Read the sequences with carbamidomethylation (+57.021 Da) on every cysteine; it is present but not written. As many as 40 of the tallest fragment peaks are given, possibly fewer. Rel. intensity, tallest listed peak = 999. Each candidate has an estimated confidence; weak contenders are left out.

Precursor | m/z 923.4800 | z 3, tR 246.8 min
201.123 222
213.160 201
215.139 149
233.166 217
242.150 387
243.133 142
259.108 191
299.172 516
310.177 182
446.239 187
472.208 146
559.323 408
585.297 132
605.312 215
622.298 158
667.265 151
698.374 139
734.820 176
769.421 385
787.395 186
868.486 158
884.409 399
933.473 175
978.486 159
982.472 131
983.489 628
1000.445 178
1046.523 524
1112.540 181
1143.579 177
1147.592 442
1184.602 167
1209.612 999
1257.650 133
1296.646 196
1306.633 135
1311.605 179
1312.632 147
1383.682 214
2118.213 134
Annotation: y2 +YK = 310.177 | y5 +QFL = 698.374 | y6 +A = 769.421 | y7 +V = 868.486 | y9 +ED = 1112.540 | y10 +P = 1209.612 | y10++ = 605.312 | y11 +S = 1296.646 | y12 +S = 1383.682 | b3 +GIQ = 299.172 | b4 +F = 446.239 | b5 +L = 559.323
Best candidate: GIQFLIENDLLQSSPEDVAQFLYK via the M+1 peak - 0.85 or something unlisted - 0.15
PTMs: none | Elemental formula: C127H195N29O40 | Matched intensity: 38% | Bonds covered: 11 of 23 | Protein: Cytohesin-3 (CYTH3, O43739) | Protein positions: 84-107 | Organism: Homo sapiens

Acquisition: Sample: Homo sapiens. Experimental condition: strain: OVISE; material: cultured cells; genotype: ARID1A mutant with tet-inducible wild-type ARID1A; treatment: doxycycline (ARID1A induction); dose: 1 µg/ml; time: 96 h; medium: RPMI 1640 with 10% fetal calf serum. Proteolysis: trypsin. Fragmentation by HCD.